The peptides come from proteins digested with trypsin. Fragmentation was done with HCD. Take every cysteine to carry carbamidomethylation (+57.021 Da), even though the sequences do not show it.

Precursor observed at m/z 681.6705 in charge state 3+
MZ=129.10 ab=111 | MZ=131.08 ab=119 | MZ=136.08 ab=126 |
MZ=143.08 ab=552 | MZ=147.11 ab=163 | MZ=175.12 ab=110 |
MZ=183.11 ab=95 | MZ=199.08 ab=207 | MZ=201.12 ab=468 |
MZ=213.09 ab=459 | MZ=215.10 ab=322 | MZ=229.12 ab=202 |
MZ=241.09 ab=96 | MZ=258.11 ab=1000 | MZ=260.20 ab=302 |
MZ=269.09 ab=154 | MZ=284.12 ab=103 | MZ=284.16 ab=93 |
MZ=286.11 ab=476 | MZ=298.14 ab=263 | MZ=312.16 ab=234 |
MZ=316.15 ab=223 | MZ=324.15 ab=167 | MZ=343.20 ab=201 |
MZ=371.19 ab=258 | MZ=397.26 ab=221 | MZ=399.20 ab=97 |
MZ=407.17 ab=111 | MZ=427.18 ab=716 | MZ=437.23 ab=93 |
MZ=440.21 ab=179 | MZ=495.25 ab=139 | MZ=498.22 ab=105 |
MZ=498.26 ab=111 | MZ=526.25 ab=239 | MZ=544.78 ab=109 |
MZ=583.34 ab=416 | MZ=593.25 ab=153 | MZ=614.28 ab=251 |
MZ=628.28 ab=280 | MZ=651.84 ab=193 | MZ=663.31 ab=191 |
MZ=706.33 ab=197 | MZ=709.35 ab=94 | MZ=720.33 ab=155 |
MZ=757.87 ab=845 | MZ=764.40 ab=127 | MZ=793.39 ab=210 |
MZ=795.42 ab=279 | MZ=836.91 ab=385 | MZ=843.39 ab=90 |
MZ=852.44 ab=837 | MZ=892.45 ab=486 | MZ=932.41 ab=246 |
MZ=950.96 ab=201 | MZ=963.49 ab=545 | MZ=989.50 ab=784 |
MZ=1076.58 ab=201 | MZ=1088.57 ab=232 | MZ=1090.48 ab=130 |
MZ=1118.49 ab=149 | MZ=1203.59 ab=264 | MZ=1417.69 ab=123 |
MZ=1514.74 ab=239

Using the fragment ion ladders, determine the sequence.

Precursor m/z = 681.6705, charge = 3+, neutral mass = 2041.990 Da.

y series, reading in from the C-terminus, initial value water plus a proton (19.018):
y1 147.11: +128.09 = K
y2 260.20: +113.09 = L/I
y3 397.26: +137.06 = H
y4 583.34: +186.08 = W
y6 795.42: +212.08 = tentatively D + P, order unknown
y7 852.44: +57.02 = G
y8 989.50: +137.06 = H
y9 1088.57: +99.07 = V
y10 1203.59: +115.02 = D
y12 1417.69: +214.10 = tentatively D + V, order unknown
y13 1514.74: +97.05 = P
Mass difference, last y ion to MH+: 528.26 = a gap of unknown composition

From a start of one proton (1.007), the b ions read from the N-terminal end:
b(n) 143.08: +142.07 = perhaps A + A
b(n) 258.11: +115.03 = D
b(n) 371.19: +113.08 = L/I

b 371.19 plus y 1514.74 differs from the neutral mass plus two protons by 158.07 = tentatively A + S, or G + T, order unknown

These singly charged ions give only part of the sequence: [142.07]DL[158.07]P[214.10]DVHG[212.08]WHLK. Any L could be I.

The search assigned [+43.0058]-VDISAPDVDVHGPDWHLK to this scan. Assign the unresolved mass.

[+43.0058]-V weighs 142.074, for the gap of 142.07.
SA weighs 158.069, for the gap of 158.07.
DV weighs 214.095, for the gap of 214.10.
PD weighs 212.080, for the gap of 212.08.
Total: 2041.986 Da calculated, 2041.990 Da from the precursor.

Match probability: 99%
Fragment assignments:
b2: 258.11
y13²⁺: 757.87
y7: 852.44
y8: 989.50
internal PDVD: 427.18
b1: 143.08
internal IS: 201.12
internal PD: 213.09
y4: 583.34
y15²⁺: 836.91
internal DV: 215.10
y2: 260.20
y6: 795.42
y10: 1203.59
internal DIS-H2O: 298.14
b3: 371.19
y13: 1514.74
internal PDVDV: 526.25
internal PDV: 312.16
y9: 1088.57
internal DIS: 316.15
y3: 397.26
y14²⁺: 793.39
internal DI: 229.12
y17²⁺: 950.96
a3: 343.20
y11²⁺: 651.84
internal PDVDVH: 663.31
b4-H2O: 440.21
internal WH: 324.15
y1: 147.11
y8²⁺: 495.25
y12: 1417.69
y1-H2O: 129.10
internal HGPD: 407.17
y9²⁺: 544.78
internal APD: 284.12
internal IS-H2O: 183.11
y12²⁺: 709.35
internal WHL: 437.23